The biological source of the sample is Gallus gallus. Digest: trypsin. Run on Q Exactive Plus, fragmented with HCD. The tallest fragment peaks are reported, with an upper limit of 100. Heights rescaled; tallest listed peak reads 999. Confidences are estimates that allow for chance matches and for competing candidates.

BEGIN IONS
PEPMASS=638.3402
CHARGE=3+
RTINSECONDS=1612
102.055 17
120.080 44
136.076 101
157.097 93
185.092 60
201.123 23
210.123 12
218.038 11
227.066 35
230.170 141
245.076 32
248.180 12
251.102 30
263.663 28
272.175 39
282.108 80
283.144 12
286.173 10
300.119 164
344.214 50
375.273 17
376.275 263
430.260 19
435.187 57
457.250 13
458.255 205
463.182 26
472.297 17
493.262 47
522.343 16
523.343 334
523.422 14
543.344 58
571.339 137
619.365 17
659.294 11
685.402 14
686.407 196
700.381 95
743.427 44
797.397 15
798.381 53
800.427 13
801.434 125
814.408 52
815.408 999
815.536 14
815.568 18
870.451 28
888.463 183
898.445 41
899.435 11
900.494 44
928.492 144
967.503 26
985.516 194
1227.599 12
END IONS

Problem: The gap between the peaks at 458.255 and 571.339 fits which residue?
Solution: The observed gap, 113.084, agrees with the residue mass of leucine or isoleucine (L/I), 113.084.

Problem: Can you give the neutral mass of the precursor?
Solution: 1911.999 Da, calculated as (m/z − 1.00728) × 3.

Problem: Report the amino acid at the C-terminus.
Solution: The residue is lysine (K).

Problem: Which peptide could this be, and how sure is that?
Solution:
- (tmt)-NNIEDIPSDYFK(tmt) [99%]

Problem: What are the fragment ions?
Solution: y1 +K(tmt) 376.275; y2 +F 523.343; y3 +Y 686.407; y4 +D 801.434; y5 +S 888.463; y6 +P 985.516; y6^2 493.262; b1 +(tmt)-N 344.214; b2 +N 458.255; b3 +I 571.339; b4 +E 700.381; b5 +D 815.408; b6 +I 928.492; b9 +PSD 1227.599; y5-18 870.451; y6-18 967.503; b5-18 797.397; b5-17 798.381; a2 430.260; a3 543.344; a6 900.494; int. PS-28 157.097; int. PS 185.092; int. ED-18 227.066; int. ED 245.076; int. PSD-18 282.108; int. PSD 300.119; int. PSDY 463.182; E immonium 102.055; F immonium 120.080; Y immonium 136.076; whole tag 230.170